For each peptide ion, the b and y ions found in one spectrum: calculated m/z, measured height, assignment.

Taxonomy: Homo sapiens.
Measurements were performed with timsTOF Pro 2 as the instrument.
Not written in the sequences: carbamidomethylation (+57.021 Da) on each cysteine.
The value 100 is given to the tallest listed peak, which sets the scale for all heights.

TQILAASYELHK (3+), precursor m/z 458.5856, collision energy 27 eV
388.701 100 y6 2+
397.256 83 y3
459.738 47 y8 2+
689.362 10 y5
776.394 28 y6
848.451 26 b8
918.468 22 y8
1031.552 35 y9

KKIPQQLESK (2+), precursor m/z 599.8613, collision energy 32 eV
257.197 19 b2
363.187 74 y3
370.281 16 b3
476.271 19 y4
604.330 49 y5
732.389 46 y6
829.441 100 y7
942.525 17 y8
1070.620 33 y9

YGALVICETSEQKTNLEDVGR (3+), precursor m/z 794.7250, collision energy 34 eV
221.092 64 b2
292.129 82 b3
331.209 19 y3
405.213 41 b4
446.236 9 y4
504.282 47 b5
575.278 9 y5
580.307 37 y10 2+
617.366 19 b6
688.344 56 y12 2+
688.362 9 y6
777.396 22 b7
802.405 28 y7
883.405 100 y15 2+
906.439 10 b8
939.947 56 y16 2+
989.481 76 y17 2+
1046.023 22 y18 2+
1076.017 45 b19 2+
1094.519 11 b10
1110.052 38 y20 2+
1351.620 22 b12

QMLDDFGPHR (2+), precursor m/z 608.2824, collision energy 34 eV
312.178 80 y2
373.190 23 b3
409.231 47 y3
466.252 53 y4
613.320 91 y5
728.347 10 y6
843.374 55 y7
956.458 100 y8

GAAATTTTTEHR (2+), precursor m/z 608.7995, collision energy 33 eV
312.178 31 y2
473.235 63 b6
675.331 43 b8
744.363 31 y6
845.411 67 y7
946.459 100 y8
1017.496 16 y9
1042.480 44 b11

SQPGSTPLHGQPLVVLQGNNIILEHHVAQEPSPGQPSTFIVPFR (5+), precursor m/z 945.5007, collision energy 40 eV
322.187 54 y2
370.172 9 b4
419.240 50 y3
518.309 54 y4
532.300 100 y9 2+
596.330 42 y10 2+
631.393 63 y5
655.305 24 b7
673.367 78 y12 2+
765.409 39 y14 2+
778.461 44 y6
829.930 23 y15 2+
879.509 21 y7
956.008 63 b19 2+
966.541 37 y8
979.013 70 y18 2+
1063.594 79 y9
1126.113 10 b22 2+
1191.652 30 y10
1237.135 42 y22 2+
1248.674 22 y11
1293.677 37 y23 2+
1300.664 27 b13
1345.726 11 y12
1399.733 73 b14
1407.240 21 y25 2+
1432.758 24 y13
1464.262 46 y26 2+
1492.772 40 y27 2+
1529.811 42 y14
1613.344 20 y29 2+

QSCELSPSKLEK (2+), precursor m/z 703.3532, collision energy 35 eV
276.155 71 y2
376.129 98 b3
389.239 39 y3
505.171 27 b4
517.334 100 y4
604.366 46 y5
701.419 75 y6
705.287 19 b6
788.451 92 y7
889.372 22 b8
901.535 19 y8
1030.578 42 y9
1190.609 19 y10
1277.641 17 y11

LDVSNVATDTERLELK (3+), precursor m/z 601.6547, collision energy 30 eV
552.798 21 y9 2+
588.317 100 y10 2+
637.851 97 y11 2+
738.389 52 y13 2+
787.923 53 y14 2+
888.515 22 y7
1104.589 23 y9
1175.627 11 y10

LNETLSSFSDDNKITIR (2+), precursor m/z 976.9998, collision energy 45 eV
357.177 25 b3
389.251 100 y3
458.225 32 b4
502.335 54 y4
571.309 40 b5
658.341 10 b6
744.473 24 y6
859.500 29 y7
892.441 28 b8
979.473 53 b9
1061.559 11 y9
1094.500 11 b10
1208.627 36 y10
1209.527 27 b11
1295.659 21 y11
1382.691 35 y12

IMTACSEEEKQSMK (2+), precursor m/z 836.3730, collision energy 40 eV
346.180 100 b3
365.185 56 y3
417.217 53 b4
493.244 11 y4
621.339 35 y5
664.279 9 b6
750.381 10 y6
879.424 9 y7
922.365 31 b8
1008.467 41 y8
1095.499 42 y9
1255.529 51 y10
1307.561 23 b11
1326.566 24 y11
1394.593 43 b12
1427.614 46 y12

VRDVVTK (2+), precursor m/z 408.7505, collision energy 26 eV
248.160 13 y2
371.204 63 b3
446.297 10 y4
470.272 100 b4
561.324 9 y5
569.341 52 b5
670.388 19 b6
717.425 2 y6